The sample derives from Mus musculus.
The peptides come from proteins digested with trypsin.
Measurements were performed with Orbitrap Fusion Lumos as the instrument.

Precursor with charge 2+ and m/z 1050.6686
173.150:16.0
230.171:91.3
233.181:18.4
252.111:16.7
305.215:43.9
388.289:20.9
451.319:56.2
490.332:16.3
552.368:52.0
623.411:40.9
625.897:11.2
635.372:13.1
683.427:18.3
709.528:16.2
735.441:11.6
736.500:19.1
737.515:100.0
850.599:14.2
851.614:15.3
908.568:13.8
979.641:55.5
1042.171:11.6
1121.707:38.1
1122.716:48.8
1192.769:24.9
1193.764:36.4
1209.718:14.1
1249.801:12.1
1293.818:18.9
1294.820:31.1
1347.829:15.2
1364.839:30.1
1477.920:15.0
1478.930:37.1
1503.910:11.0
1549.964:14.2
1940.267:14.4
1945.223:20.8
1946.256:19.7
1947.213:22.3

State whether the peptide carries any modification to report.
Yes, namely a TMTpro tag on the N-terminus, a TMTpro tag on K1 and a TMTpro tag on K12.

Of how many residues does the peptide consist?
It contains 12 residues.

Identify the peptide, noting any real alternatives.
[TMTpro]-K[TMTpro]LEAAATALATK[TMTpro], 0.99

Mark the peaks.
cleaved tag: 305.215
y(1): 451.319
y(2): 552.368
y(3): 623.411
a(1): 709.528
b(1): 737.515
b(2): 850.599
y(6): 908.568
b(3): 979.641
b(5): 1121.707
b(5) M+1: 1122.716
b(6): 1192.769
b(6) M+1: 1193.764
b(7): 1293.818
b(8)-NH3: 1347.829
b(8): 1364.839
b(9): 1477.920

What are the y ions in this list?
y1, y2, y3 and y6.

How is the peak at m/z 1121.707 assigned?
m/z 1121.707 is assigned as b(5), that is, the first 5 residues (KLEAA), charge 1+.

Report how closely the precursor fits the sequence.
The m/z should be 1050.6641 in theory, so the error is +4.3 ppm.